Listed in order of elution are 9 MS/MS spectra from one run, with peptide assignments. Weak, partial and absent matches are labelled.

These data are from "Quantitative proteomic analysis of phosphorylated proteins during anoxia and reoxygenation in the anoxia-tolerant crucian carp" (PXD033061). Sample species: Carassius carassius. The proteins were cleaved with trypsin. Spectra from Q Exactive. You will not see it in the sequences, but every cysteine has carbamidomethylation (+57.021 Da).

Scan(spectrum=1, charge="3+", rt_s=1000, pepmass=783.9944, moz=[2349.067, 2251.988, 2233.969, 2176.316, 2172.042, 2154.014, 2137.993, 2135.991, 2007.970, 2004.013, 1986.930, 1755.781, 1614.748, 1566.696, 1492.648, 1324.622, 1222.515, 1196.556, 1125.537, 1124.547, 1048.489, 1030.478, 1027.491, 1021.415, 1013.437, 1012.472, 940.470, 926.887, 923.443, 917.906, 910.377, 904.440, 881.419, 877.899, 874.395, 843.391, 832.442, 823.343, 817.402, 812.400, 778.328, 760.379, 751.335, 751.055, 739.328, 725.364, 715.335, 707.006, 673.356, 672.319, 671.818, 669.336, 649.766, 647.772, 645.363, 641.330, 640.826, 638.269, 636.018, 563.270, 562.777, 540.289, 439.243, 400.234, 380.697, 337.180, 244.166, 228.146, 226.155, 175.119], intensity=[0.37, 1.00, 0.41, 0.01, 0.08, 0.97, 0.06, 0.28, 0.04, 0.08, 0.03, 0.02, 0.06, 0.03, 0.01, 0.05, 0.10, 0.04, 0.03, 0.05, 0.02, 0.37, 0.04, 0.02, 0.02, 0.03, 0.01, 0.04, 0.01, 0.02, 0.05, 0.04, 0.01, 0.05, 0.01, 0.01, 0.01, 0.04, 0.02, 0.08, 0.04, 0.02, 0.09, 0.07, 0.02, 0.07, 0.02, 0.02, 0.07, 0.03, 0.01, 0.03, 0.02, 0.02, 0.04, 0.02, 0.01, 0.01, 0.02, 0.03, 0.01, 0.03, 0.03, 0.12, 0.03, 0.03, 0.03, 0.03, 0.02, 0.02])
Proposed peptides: {"RAPGGPHSGSGS(ph)PSQSGQAS(ph)PQR": 0.98}
Peak annotations:
1030.478 → b12-H3PO4
400.234 → y3
1222.515 → y11
751.335 → precursor-H3PO4+++
812.400 → y8-H3PO4
725.364 → y7-H3PO4
673.356 → b7
1614.748 → b18-H3PO4
1124.547 → y11-H3PO4
910.377 → y8
904.440 → b10
645.363 → a7
926.887 → b20-H3PO4++
823.343 → y7
778.328 → precursor-NH3+++
1027.491 → y10-H3PO4
439.243 → b5
337.180 → b7++
228.146 → b2
540.289 → y5-H3PO4
380.697 → b8++
647.772 → b14-H2O++
760.379 → b8
817.402 → b9
1021.415 → y9-NH3
715.335 → b16-H3PO4++
175.119 → y1
940.470 → y9-H3PO4
843.391 → b19-H3PO4++
638.269 → y5
671.818 → b15-H3PO4++
562.777 → y11-H3PO4++

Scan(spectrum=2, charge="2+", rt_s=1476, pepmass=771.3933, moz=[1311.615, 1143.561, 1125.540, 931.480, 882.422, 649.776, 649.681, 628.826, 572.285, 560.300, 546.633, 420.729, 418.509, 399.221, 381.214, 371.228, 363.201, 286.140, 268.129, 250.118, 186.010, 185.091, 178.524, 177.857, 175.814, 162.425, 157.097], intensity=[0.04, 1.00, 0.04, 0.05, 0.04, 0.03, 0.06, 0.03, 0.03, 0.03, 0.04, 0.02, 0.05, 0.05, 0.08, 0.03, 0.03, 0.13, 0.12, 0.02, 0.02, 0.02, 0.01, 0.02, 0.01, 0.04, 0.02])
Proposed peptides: {"SPTLPDNEKGQLDK": 0.90}
Peak annotations:
1143.561 → y10
286.140 → b3
268.129 → b3-H2O
381.214 → b4-H2O
931.480 → y8
399.221 → b4
1125.540 → y10-H2O
371.228 → a4
572.285 → y10++
628.826 → y11++
560.300 → y5
185.091 → b2
157.097 → a2

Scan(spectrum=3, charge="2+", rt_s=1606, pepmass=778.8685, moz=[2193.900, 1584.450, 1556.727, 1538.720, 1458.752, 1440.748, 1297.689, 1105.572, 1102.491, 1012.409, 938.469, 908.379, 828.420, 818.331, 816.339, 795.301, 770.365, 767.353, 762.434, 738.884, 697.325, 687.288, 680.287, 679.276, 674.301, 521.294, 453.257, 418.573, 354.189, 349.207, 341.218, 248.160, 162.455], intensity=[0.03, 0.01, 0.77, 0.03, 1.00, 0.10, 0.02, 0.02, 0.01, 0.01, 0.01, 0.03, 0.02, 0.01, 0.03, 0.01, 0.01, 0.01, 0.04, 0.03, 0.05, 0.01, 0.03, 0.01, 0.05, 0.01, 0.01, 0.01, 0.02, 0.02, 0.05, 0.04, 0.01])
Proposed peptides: {"RQS(ph)VEDIGATATTK": 0.90}
Peak annotations:
1556.727 → precursor
697.325 → b6-H3PO4
762.434 → y8
248.160 → y2
908.379 → b7
349.207 → y3
354.189 → b3-H3PO4
1105.572 → y11
938.469 → b9-H3PO4
453.257 → b4-H3PO4
795.301 → b6
521.294 → y5

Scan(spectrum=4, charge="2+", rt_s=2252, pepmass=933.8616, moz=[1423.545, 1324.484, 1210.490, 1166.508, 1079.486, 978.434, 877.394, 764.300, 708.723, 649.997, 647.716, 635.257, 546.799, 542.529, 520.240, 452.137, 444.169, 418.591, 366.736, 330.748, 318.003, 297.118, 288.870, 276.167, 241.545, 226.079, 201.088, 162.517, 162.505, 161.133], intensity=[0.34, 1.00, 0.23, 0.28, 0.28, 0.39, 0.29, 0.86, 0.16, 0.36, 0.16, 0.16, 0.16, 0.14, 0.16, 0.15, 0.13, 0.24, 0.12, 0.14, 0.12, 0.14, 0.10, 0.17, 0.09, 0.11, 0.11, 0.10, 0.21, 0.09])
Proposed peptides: {"ESSES(ph)TSTTIEDEDTR": 0.50, "ESS(ph)ESTSTTIEDEDTR": 0.25, "ES(ph)SESTSTTIEDEDTR": 0.15, "ESSEST(ph)STTIEDEDTR": 0.10}
Peak annotations for the leading candidate:
764.300 → y6
978.434 → y8
877.394 → y7
1079.486 → y9
1166.508 → y10
276.167 → y2
520.240 → y4
635.257 → y5

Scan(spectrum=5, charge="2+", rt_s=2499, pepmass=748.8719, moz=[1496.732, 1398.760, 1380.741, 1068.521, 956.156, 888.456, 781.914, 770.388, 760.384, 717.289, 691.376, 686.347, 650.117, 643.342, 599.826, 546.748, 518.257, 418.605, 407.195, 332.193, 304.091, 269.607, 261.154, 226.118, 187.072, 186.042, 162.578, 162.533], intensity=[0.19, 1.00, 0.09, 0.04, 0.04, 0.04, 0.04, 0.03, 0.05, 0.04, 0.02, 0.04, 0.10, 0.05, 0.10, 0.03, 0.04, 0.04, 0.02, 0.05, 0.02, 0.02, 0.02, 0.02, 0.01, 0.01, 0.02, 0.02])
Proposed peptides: {"LSLS(ph)QKEIGEANK": 0.85}
Peak annotations:
1496.732 → precursor
599.826 → y11-H3PO4++
760.384 → y7
643.342 → y12-H3PO4++
332.193 → y3
518.257 → y5
261.154 → y2

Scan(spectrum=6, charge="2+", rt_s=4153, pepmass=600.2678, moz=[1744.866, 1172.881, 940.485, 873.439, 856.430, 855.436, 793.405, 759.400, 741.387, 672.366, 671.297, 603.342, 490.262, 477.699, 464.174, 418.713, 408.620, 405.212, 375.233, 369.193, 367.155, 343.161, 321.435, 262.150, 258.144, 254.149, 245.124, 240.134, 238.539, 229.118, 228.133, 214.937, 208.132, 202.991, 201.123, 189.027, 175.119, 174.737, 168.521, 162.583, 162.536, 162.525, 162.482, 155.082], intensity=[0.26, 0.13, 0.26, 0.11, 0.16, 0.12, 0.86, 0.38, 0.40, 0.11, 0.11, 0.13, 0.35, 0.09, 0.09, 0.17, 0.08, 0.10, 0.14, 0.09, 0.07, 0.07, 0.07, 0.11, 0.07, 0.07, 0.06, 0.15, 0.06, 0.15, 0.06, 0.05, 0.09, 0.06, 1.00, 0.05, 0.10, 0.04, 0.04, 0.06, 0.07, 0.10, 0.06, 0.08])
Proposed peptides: {"DLNSS(ph)IDISR": 0.75, "DLNS(ph)SIDISR": 0.20}
Peak annotations for the leading candidate:
201.123 → a2
759.400 → y7-H3PO4
490.262 → y4
229.118 → b2
375.233 → y3
603.342 → y5
262.150 → y2
873.439 → y8-H3PO4
672.366 → y6-H3PO4
175.119 → y1
477.699 → y8-NH3++
343.161 → b3
228.133 → internal LN
245.124 → y2-NH3

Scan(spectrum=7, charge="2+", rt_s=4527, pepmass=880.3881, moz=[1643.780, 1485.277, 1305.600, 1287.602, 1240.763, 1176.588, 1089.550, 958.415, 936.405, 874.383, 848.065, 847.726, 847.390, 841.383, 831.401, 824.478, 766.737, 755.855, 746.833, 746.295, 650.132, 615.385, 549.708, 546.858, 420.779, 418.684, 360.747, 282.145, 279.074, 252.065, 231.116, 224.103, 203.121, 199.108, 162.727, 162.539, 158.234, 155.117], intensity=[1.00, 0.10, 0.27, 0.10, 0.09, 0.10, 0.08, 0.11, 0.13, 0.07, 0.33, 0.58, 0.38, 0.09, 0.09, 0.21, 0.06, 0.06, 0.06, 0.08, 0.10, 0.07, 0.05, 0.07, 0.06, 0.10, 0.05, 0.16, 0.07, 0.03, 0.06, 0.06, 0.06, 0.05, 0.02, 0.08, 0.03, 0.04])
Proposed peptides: {"KPIYLTEDESEGTT(ph)P": 0.85, "KPIYLTEDESEGT(ph)TP": 0.05}
Peak annotations for the leading candidate:
1305.600 → b11
1176.588 → b10
1287.602 → b11-H2O
831.401 → precursor-H3PO4++
1089.550 → b9
615.385 → b5
279.074 → y2-H2O
199.108 → y2-H3PO4

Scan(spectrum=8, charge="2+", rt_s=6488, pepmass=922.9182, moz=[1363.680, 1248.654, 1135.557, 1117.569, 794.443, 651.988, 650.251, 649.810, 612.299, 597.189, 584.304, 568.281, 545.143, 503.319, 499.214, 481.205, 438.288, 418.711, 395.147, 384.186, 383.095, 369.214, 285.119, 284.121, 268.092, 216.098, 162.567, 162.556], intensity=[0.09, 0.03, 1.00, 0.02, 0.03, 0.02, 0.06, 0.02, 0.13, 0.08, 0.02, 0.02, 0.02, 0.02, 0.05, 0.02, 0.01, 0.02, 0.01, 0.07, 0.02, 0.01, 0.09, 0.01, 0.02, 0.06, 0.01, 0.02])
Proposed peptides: {"SQS(ph)VDIPDEGYAGSLVK": 0.85}
Peak annotations:
1135.557 → y11
612.299 → b6-H3PO4
1363.680 → y13
285.119 → b3-H3PO4
597.189 → b5
384.186 → b4-H3PO4
216.098 → b2
499.214 → b5-H3PO4
1248.654 → y12
794.443 → y8
503.319 → y5
383.095 → b3
1117.569 → y11-H2O
568.281 → y11++

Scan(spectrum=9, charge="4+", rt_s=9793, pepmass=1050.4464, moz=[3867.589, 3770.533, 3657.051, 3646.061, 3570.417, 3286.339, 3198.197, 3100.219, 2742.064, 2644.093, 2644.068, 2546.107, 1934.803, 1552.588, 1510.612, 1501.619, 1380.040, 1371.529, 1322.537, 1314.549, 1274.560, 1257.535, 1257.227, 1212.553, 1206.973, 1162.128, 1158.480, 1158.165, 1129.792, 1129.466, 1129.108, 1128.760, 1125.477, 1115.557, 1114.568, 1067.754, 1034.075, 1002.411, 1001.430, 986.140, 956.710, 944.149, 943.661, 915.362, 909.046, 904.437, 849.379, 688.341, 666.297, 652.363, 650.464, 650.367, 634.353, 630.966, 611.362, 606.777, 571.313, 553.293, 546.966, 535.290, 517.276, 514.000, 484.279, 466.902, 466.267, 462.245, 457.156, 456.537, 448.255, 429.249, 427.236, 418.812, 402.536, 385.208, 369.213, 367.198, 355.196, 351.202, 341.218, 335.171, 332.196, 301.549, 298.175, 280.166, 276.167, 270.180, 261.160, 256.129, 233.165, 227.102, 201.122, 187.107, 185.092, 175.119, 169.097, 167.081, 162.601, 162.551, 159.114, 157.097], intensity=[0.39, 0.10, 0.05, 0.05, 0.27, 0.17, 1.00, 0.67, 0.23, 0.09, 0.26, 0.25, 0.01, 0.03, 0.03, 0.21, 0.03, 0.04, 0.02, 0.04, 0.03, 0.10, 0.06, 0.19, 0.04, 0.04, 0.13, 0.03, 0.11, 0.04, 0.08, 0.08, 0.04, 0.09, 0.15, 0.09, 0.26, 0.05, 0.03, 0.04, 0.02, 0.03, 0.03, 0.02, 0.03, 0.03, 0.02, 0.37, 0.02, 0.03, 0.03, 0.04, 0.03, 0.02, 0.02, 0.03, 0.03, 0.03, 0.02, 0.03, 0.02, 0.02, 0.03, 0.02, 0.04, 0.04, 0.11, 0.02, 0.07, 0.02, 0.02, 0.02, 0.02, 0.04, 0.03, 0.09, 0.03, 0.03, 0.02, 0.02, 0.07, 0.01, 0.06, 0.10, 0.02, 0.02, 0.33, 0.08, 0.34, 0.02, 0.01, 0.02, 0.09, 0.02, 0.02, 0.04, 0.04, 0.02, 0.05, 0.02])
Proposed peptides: {"FLAPSISVSVPEDDPYHS(ph)DEEYYEHPLFS(ph)PEWTR": 0.40, "FLAPSISVSVPEDDPYHSDEEYY(ph)EHPLFS(ph)PEWTR": 0.25, "FLAPSISVSVPEDDPYHSDEEY(ph)YEHPLFS(ph)PEWTR": 0.15, "FLAPSISVSVPEDDPY(ph)HSDEEYYEHPLFS(ph)PEWTR": 0.05}
Peak annotations for the leading candidate:
3198.197 → y24
3100.219 → y24-H3PO4
3867.589 → y31
688.341 → y5
233.165 → a2
261.160 → b2
3570.417 → y28
2742.064 → y20
1212.553 → y9
3286.339 → y26-H3PO4
1114.568 → y9-H3PO4
457.156 → internal PEDD
280.166 → internal PSI-H2O
3770.533 → y30
2644.093 → y20-H3PO4
185.092 → internal PS
256.129 → internal APS
332.196 → b3
298.175 → internal PSI
159.114 → internal SV-CO
1002.411 → y7
462.245 → y3
167.081 → internal PS-H2O
1371.529 → y20++
385.208 → internal PSIS
484.279 → internal PSISV
904.437 → y7-H3PO4
369.213 → internal LAPS
571.313 → internal PSISVS
606.777 → y9++
611.362 → b6-H2O
666.297 → y10-H2O++
157.097 → internal PS-CO
175.119 → y1
187.107 → internal SV
169.097 → internal AP
1322.537 → y20-H3PO4++
429.249 → b4
276.167 → y2
227.102 → internal PE
201.122 → internal SI